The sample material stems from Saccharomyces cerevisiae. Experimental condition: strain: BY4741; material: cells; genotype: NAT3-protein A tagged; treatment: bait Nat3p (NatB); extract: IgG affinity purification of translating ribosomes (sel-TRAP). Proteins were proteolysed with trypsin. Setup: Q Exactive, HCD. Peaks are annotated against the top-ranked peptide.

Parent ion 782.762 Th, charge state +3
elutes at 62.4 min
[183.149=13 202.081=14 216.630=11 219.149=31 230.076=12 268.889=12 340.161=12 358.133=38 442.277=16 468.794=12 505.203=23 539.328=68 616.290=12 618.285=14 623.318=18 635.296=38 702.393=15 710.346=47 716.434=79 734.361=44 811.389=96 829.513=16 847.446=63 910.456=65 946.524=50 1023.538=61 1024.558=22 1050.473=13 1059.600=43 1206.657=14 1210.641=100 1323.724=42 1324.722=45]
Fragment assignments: 623.318 (y5) | 710.346 (y6) | 811.389 (y7) | 910.456 (y8) | 1023.538 (y9) | 1210.641 (b11) | 1323.724 (b12) | 1324.722 (b12 isotope)
Match: LTLRPQLSDADIIVTSYDVAR
Probability correct: 90%
Modifications: none
Intensity explained: 41%
Bonds covered: 6 of 20
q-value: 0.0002
From protein: TATA-binding protein-associated factor MOT1 (MOT1, P32333)
Species: Saccharomyces cerevisiae
Order not fixed by the main ion series: L1-D11, Y17-R21